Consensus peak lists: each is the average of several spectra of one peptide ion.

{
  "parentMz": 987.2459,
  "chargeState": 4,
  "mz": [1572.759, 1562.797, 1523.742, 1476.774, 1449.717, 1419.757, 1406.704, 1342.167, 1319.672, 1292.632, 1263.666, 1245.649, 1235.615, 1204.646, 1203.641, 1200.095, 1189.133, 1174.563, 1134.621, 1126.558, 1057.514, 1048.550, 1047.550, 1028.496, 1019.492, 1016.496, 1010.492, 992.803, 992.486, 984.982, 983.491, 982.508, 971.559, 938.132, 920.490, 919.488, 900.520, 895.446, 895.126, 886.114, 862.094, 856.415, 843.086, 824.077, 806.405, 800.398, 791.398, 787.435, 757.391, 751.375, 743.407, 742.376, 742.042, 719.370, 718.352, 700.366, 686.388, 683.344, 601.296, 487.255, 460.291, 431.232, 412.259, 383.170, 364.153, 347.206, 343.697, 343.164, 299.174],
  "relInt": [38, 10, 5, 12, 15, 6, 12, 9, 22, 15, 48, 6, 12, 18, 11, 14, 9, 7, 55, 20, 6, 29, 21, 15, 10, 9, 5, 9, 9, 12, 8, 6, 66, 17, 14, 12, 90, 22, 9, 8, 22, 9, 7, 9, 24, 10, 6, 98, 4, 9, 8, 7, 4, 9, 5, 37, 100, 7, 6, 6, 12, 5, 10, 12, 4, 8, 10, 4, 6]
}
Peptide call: ADTKANVPGGASFKDHDTGVSPVFAGGVEYAITPEIATR
Reliability: almost certain, 99%
PTMs: none | Molecular formula: C174H269N47O58 | Backbone bonds with an ion: 21 of 38 | Residues whose order the peaks leave open: A1-A5, P8-A11, S12-D17, T18-V20, P34-E35, A37-R39
Peaks accounted for:
347.21 → y3
460.29 → y4
686.39 → y6
343.70 → y6^2+
787.44 → y7
900.52 → y8
971.56 → y9
1134.62 → y10
1263.67 → y11
1419.76 → y13
1476.77 → y14
487.26 → b5
601.30 → b6
700.37 → b7
982.51 → b11
856.42 → b17^2+
984.98 → b20^2+
1028.50 → b21^2+
718.35 → b22^3+
1126.56 → b23^2+
751.38 → b23^3+
1200.10 → b24^2+
800.40 → b24^3+
1235.62 → b25^2+
824.08 → b25^3+
843.09 → b26^3+
1292.63 → b27^2+
862.09 → b27^3+
1342.17 → b28^2+
938.13 → b29^3+
992.49 → b30^3+
1523.74 → b31^2+
1245.65 → y11-H2O
683.34 → b7-NH3
1019.49 → b21-H2O^2+
343.16 → int. GGVE
364.15 → int. EYA
431.23 → int. SPVF

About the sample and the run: Sample species: Escherichia coli. Fragmentation used: HCD.